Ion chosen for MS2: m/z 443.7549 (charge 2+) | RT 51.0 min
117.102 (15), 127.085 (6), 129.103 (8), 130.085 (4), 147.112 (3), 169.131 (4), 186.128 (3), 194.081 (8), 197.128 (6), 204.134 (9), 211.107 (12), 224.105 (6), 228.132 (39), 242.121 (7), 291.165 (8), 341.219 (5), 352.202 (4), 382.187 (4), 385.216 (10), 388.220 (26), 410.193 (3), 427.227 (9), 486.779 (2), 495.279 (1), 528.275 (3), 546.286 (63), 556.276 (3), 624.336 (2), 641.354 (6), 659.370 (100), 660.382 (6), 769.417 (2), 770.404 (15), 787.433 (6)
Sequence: VQITGPSGK
ID confidence: confident, 99%
Mods: none; Formula: C38H67N11O13; Mass error: +3.7 ppm; Backbone bonds with an ion: 7 of 8; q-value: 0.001; Order taken from the database: T4-G5
Assigned peaks: 129.103: y(1)-H2O, 130.085: y(1)-NH3, 147.112: y(1), 204.134: y(2), 211.107: b(2)-NH3, 228.132: b(2), 291.165: y(3), 341.219: b(3), 385.216: y(8)-H2O 2+, 388.220: y(4), 427.227: y(5)-H2O, 528.275: y(6)-H2O, 546.286: y(6), 641.354: y(7)-H2O, 659.370: y(7), 769.417: y(8)-H2O, 770.404: y(8)-NH3, 787.433: y(8)

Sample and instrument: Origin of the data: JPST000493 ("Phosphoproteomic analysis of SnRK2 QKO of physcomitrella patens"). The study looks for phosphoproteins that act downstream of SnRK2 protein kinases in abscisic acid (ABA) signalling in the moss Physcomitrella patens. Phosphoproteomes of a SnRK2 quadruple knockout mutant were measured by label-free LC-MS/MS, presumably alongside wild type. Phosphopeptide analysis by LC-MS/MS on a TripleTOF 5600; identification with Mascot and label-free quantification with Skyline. The proteins underwent trypsin digestion. Data were collected on TripleTOF 5600.